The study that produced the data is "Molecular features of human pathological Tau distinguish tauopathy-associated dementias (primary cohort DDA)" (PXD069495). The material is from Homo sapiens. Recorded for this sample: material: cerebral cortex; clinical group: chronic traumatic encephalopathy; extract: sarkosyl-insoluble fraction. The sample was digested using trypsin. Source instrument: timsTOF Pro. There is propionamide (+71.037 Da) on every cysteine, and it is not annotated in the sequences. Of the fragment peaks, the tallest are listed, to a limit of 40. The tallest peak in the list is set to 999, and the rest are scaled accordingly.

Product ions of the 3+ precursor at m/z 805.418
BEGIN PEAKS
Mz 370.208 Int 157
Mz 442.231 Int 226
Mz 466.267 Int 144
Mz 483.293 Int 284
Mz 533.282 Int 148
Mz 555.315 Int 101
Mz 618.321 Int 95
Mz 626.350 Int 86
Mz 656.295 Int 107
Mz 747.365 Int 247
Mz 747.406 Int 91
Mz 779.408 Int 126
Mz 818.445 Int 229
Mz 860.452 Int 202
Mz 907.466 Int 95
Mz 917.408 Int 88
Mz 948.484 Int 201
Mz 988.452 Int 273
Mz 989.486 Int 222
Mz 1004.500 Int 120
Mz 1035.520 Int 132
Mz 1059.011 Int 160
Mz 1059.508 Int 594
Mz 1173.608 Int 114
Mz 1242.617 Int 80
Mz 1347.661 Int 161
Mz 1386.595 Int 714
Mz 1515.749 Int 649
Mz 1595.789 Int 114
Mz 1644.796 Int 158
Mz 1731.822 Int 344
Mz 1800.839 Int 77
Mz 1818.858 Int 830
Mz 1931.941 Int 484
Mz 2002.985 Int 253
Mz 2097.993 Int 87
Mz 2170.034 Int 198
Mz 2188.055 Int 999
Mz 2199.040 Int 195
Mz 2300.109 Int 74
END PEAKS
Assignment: IIANALSSEPACLAEIEEDKAR 0.99
Modifications: only the fixed ones; Elemental formula: C102H172N28O37S; Matched intensity: 60%; Bonds covered: 14 of 21; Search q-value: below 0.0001; Protein's organism: Homo sapiens; Neutral mass: 2413.232 Da
Identified fragments: 370.208 internal IANA | 466.267 b5-NH3+ | 483.293 b5+ | 618.321 y5+ | 747.365 y6+ | 860.452 y7+ | 989.486 y8+ | 1059.011 y19++ | 1173.608 y10+ | 1347.661 y11+ | 1515.749 y13+ | 1644.796 y14+ | 1731.822 y15+ | 1800.839 y16-H2O+ | 1818.858 y16+ | 1931.941 y17+ | 2002.985 y18+ | 2170.034 y20-H2O+ | 2188.055 y20+